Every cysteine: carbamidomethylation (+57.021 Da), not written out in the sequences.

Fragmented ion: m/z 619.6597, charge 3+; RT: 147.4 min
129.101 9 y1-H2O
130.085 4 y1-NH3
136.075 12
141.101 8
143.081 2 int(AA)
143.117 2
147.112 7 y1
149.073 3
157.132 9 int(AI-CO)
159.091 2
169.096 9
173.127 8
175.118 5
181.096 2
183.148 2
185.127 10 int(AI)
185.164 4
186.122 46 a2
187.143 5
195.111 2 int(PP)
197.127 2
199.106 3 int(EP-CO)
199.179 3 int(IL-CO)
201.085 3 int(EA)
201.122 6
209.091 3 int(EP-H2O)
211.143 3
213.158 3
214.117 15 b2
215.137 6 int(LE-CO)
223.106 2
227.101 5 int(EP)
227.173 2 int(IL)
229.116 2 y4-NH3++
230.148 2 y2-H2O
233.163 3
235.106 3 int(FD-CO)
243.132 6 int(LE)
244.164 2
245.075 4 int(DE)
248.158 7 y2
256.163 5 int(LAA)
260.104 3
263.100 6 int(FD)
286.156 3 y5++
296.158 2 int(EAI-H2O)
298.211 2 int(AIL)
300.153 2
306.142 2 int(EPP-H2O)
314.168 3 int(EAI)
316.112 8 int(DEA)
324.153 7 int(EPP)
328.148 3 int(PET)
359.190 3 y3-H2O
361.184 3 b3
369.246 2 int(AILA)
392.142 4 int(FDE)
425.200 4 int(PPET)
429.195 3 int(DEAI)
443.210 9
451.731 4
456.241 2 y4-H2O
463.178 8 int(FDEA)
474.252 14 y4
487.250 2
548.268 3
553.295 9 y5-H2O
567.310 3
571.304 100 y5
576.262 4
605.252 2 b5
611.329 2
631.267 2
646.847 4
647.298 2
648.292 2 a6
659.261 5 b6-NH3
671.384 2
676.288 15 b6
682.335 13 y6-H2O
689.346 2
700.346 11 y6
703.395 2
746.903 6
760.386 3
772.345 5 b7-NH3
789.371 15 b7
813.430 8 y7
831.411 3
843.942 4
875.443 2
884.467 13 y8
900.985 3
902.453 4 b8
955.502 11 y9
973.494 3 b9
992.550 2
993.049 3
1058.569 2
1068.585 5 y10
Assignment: NVFDEAILAALEPPETK
Estimated confidence: secure, 99%
PTMs: none | Elemental formula: C84H133N19O28 | Calculated monoisotopic mass: 1855.9567 Da | Precursor error: +0.3 ppm | Share of listed intensity explained: 74% | Bond coverage: 13 of 16 | From protein: Cell division control protein 42 homolog (cdc42l, A0A671YAL5) | Neutral mass: 1855.957 Da

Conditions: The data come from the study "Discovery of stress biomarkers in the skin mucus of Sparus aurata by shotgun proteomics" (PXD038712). The sample was prepared from Sparus aurata. Experimental condition: material: skin mucus; treatment: hypoxia. Proteolytic enzyme: trypsin. Tandem mass spectra were obtained on Q Exactive.